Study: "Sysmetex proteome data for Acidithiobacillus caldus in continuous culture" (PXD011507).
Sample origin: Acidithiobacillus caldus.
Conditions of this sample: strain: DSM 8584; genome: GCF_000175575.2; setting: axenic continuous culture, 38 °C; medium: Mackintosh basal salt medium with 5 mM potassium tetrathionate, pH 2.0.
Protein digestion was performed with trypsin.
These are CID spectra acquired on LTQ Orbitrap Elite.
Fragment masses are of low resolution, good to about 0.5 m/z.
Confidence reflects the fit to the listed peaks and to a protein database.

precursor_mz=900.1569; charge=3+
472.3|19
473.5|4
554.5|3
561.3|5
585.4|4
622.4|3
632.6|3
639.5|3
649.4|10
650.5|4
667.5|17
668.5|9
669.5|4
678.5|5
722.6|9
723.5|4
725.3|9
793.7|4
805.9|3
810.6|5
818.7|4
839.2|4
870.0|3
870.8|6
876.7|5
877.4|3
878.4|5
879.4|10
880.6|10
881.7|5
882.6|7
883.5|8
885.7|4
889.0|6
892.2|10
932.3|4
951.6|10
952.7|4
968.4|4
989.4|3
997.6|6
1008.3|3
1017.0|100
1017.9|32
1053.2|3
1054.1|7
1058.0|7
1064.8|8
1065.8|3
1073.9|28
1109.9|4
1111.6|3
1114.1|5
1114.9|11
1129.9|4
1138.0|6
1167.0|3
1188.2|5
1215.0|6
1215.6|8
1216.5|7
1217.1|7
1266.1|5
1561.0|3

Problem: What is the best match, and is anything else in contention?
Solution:
  APVGTQLPPVATMQGWLASAHIPVTR (0.99)

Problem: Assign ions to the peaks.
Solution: 1017.0 -> y19^2, 472.3 -> y4, 667.5 -> b7, 951.6 -> y9, 880.6 -> y8, 649.4 -> b7-18, 725.3 -> b15^2, 668.5 -> b7 M+1, 722.6 -> y6, 1064.8 -> y10, 1114.1 -> b22^2, 881.7 -> y8 M+1, 585.4 -> y5, 793.7 -> y7, 952.7 -> y9 M+1, 473.5 -> y4 M+1, 723.5 -> y6 M+1, 870.0 -> y16^2, 632.6 -> b13^2, 1065.8 -> y10 M+1

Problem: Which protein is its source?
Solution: Protein translocase subunit SecD (secD, A0A1E7YLF4), residues 38 to 63.